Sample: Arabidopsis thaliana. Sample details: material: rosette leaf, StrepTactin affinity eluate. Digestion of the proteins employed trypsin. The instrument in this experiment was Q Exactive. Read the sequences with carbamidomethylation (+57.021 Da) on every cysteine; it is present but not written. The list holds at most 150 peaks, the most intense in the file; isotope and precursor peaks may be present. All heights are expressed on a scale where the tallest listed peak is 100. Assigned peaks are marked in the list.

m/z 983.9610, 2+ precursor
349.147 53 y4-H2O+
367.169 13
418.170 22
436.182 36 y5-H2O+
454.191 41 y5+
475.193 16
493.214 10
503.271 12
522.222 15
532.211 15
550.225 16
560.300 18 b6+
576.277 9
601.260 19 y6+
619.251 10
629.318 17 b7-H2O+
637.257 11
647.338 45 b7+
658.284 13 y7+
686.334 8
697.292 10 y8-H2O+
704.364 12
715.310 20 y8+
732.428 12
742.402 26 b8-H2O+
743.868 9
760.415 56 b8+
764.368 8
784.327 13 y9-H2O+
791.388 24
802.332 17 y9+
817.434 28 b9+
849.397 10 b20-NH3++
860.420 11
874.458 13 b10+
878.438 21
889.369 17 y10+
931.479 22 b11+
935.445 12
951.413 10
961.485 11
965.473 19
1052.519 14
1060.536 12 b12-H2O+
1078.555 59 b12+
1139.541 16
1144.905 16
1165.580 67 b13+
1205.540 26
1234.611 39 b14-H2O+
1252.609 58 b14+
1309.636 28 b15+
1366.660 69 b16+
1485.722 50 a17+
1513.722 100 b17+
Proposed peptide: ISSSKGSLGGGFSSGGFSGGSF
Confidence in the match: confident, 99%
Calculated mass: 1965.9068 Da
Backbone bonds with an ion: 12 of 21
Species: Homo sapiens
Precursor neutral mass: 1965.907 Da
Residues whose order the peaks leave open: I1-G6, S18-F22